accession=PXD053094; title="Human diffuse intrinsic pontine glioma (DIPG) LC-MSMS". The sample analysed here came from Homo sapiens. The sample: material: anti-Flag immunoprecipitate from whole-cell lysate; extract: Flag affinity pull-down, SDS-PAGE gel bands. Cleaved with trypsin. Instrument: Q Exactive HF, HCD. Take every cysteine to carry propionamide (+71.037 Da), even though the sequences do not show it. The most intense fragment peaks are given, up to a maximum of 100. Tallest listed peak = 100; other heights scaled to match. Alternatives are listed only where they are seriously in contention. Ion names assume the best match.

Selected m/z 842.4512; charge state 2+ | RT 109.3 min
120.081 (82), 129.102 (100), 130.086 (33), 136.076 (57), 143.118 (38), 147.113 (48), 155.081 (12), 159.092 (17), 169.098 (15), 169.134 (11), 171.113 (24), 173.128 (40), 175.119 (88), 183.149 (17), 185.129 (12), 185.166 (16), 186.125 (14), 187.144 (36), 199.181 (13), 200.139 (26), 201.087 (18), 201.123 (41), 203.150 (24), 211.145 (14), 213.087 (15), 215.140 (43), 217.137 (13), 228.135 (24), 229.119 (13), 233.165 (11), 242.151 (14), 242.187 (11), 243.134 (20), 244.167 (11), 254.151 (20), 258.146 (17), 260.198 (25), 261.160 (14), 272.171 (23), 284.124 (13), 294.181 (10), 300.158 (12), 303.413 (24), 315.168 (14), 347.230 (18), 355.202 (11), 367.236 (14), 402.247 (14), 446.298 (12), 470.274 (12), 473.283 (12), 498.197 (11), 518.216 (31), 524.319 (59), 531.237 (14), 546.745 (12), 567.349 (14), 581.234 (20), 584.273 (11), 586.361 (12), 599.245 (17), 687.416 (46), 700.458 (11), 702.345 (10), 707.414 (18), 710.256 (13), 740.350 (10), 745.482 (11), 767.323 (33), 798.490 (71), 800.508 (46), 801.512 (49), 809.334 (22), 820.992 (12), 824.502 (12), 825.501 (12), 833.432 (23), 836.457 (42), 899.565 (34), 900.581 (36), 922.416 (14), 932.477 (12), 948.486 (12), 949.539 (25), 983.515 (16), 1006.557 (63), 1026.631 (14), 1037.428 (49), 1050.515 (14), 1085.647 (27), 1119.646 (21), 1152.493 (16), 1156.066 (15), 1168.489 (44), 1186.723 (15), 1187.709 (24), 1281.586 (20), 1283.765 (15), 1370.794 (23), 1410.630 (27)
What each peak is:
mz,ion
175.12,y1
687.42,y7
800.51,y8
899.57,y9
767.32,b6-H2O
1085.65,y10
833.43,precursor-H2O^2+
581.23,b5-H2O
599.25,b5
159.09,W immonium
402.25,y4
586.36,y6
473.28,y5
498.20,b4
Likeliest peptide: (pyro)-QWAETWVLTLAGVAR (99%)
PTMs: cyclisation to pyroglutamate on the N-terminus
Molecular formula: C79H118N20O21
Theoretical neutral mass: 1682.8780 Da
Matched intensity: 17%
Backbone bonds with an ion: 9 of 14
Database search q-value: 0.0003
Neutral mass: 1682.888 Da
Residues whose order the peaks leave open: Q1-E4, G12-A14